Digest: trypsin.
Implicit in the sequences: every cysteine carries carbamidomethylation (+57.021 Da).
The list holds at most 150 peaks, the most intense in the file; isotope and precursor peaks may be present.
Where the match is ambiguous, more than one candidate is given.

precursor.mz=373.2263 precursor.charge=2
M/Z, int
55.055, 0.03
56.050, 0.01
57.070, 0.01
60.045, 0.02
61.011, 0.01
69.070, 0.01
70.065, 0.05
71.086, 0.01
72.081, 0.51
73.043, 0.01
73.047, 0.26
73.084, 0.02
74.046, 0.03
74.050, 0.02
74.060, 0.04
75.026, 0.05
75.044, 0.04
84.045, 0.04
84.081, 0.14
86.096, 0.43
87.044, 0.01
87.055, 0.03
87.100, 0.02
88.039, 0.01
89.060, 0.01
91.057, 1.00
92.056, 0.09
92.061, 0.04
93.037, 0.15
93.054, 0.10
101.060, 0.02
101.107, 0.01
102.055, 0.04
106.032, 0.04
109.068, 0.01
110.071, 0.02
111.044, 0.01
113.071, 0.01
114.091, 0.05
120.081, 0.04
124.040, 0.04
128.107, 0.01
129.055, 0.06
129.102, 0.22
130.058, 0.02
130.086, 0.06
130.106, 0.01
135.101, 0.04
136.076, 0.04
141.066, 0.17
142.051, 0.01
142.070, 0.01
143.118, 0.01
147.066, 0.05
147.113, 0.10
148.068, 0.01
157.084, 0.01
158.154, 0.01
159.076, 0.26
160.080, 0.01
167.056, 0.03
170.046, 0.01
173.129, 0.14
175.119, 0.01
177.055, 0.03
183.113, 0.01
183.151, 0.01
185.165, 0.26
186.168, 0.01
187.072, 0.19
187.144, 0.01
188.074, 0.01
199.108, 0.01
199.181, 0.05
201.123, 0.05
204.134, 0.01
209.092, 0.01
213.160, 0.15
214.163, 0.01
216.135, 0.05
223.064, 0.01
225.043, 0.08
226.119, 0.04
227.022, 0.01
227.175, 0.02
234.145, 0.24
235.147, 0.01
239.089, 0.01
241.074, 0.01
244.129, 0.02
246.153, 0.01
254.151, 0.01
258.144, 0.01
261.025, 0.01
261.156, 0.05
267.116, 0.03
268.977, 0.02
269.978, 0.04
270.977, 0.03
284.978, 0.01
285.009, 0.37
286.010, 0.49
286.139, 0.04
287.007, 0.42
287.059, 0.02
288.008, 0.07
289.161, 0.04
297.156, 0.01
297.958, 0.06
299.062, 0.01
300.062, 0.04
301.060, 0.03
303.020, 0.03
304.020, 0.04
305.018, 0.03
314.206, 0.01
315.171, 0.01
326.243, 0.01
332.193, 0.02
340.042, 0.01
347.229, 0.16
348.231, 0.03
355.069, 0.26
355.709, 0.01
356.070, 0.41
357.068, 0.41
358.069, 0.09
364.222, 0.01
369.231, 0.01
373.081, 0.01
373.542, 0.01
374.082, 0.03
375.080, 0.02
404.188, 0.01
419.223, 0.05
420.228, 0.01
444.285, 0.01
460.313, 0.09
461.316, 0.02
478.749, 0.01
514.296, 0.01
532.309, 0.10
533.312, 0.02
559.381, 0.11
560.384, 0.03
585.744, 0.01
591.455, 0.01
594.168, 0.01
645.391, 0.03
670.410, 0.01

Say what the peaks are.
147.113: y1, 234.145: y2, 347.229: y3, 460.313: y4, 559.381: y5, 187.072: b2, 286.139: b3, 129.102: y1-H2O, 130.086: y1-NH3, 216.135: y2-H2O, 670.410: y6-H2O, 159.076: a2, 258.144: a3, 364.222: precursor-H2O^2+, 314.206: internal-IIS, 326.243: internal-VII, 60.045: S immonium, 72.081: V immonium, 84.045: E-H2O immonium, 84.081: K-NH3 immonium, 86.096: L/I immonium, 101.107: K immonium, 102.055: E immonium, 73.084: V immonium isotope, 87.100: L/I immonium isotope, 130.106: y1-H2O isotope, 160.080: a2 isotope, 188.074: b2 isotope, 235.147: y2 isotope, 348.231: y3 isotope, 461.316: y4 isotope, 560.384: y5 isotope

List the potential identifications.
GEVIISK (confidence 95%)

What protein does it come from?
DNA ligase (ligA, O25336, Helicobacter pylori), residues 166 to 172.

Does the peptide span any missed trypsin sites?
It has none.

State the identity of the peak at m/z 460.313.
The identity of the m/z 460.313 peak is y4: the last 4 residues (IISK), charge 1+.

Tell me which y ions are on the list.
y1, y2, y3, y4 and y5.